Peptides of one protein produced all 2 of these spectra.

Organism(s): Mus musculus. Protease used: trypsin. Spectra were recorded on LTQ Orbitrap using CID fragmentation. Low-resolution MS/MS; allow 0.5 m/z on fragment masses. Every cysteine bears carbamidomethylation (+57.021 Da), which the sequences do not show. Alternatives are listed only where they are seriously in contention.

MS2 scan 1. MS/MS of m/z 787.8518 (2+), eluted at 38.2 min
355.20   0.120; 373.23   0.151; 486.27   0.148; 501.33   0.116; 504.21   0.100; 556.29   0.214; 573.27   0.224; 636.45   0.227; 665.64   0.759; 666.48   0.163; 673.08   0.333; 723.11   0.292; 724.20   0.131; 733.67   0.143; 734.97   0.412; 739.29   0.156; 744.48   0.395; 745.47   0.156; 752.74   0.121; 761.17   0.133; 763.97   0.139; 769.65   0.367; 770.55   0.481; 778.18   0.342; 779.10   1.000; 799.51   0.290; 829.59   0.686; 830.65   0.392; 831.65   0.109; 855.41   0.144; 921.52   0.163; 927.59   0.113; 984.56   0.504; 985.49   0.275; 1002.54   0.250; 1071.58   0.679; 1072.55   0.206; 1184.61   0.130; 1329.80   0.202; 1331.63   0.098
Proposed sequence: ETCLSGQYCTDIK (prob. 0.90)
Assignments: 636.45: y5, 799.51: y6, 927.59: y7, 984.56: y8, 1071.58: y9, 1184.61: y10, 673.08: y11^2, 504.21: b4, 373.23: b3-18, 486.27: b4-18, 573.27: b5-18, 921.52: b8-18, 779.10: precursor-18^2, 985.49: y8 13C, 1072.55: y9 13C

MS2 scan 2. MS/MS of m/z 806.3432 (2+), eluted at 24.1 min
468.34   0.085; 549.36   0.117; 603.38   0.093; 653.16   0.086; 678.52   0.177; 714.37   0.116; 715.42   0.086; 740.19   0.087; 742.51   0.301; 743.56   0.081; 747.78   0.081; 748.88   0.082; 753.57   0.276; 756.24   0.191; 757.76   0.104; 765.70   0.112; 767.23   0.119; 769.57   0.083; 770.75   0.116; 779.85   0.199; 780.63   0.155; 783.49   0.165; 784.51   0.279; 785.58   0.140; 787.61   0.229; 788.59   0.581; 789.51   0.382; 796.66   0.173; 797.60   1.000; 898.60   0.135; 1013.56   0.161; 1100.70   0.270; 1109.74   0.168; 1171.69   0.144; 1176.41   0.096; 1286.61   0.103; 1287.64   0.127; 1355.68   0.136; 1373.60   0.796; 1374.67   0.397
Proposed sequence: THSDASDDEAFTTSK (prob. 0.99)
Assignments: 783.49: y7, 898.60: y8, 1013.56: y9, 1100.70: y10, 1171.69: y11, 1286.61: y12, 1373.60: y13, 756.24: y14^2, 714.37: b7, 1176.41: b11, 1355.68: y13-18, 797.60: precursor-18^2, 1374.67: y13 13C

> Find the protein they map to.
Rho GTPase-activating protein 5 (Arhgap5, P97393).